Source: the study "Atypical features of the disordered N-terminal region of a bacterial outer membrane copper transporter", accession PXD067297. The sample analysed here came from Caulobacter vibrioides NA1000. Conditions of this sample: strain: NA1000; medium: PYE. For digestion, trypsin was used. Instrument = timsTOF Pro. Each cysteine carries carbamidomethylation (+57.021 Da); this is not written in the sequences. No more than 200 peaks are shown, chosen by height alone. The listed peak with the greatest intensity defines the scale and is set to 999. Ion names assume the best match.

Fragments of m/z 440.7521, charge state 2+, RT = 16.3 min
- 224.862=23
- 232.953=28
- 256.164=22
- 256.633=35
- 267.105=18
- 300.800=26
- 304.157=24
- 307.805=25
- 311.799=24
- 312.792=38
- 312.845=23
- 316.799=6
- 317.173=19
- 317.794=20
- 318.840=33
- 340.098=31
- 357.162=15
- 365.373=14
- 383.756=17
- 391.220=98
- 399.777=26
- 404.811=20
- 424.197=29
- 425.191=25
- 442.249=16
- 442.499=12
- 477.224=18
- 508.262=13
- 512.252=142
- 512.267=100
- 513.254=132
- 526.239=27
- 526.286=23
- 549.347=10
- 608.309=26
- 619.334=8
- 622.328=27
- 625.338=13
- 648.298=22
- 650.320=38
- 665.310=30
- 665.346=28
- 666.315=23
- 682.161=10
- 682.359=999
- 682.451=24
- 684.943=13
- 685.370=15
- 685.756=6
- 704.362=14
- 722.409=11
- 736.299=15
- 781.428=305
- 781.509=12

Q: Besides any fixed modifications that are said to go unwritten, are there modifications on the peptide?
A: No, none to report.

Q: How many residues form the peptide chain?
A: 8 residues.

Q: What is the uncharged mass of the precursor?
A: It comes to 879.490 Da, via (m/z − 1.00728) × 2.

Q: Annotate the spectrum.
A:
ion	m/z
y2	304.16
y4	512.25
y4 2+	256.63
y5	625.34
y6	682.36
y7	781.43
y7 2+	391.22
b3	256.16
y3-NH3	424.20
y5-NH3	608.31
y6-NH3	665.35
HE internal	267.11

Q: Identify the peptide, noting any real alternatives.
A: VVGLAHER (98%)

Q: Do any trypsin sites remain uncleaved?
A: No missed cleavages.